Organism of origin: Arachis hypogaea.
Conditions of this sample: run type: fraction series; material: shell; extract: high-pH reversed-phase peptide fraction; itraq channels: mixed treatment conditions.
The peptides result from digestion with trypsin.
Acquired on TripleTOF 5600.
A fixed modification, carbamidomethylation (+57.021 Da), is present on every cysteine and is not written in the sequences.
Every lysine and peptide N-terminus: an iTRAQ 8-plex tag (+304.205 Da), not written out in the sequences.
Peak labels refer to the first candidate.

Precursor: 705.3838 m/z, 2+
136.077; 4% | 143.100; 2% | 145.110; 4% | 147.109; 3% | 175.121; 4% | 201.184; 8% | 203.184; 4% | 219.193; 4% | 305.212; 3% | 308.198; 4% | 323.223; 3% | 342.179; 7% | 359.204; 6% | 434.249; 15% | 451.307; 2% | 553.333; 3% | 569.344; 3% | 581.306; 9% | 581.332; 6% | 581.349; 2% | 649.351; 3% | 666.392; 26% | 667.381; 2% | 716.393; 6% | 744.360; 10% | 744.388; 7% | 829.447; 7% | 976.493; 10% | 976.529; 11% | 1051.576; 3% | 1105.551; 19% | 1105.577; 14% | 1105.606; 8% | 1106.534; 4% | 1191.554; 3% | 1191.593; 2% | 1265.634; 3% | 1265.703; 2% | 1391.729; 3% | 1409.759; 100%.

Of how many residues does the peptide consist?
Length: 9 residues.

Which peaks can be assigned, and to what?
y1 175.121
y3 359.204
y5 569.344
y6 666.392
y7 829.447
y8 976.529
b1 434.249
b2 581.332
b3 744.388
b6 1051.576
y3-NH3 342.179
a2 553.333
a3 716.393
int PPL 308.198
immonium Y 136.077
intact tag 305.212

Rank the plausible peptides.
EFYPPLPSR (99%)

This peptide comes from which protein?
DUF642 domain-containing protein (Ahy_B08g091074, A0A444Y1E4), residues 186 to 194; number of other genes with the same peptide: 1.

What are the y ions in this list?
y1, y3, y5, y6, y7 and y8.

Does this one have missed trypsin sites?
It has none.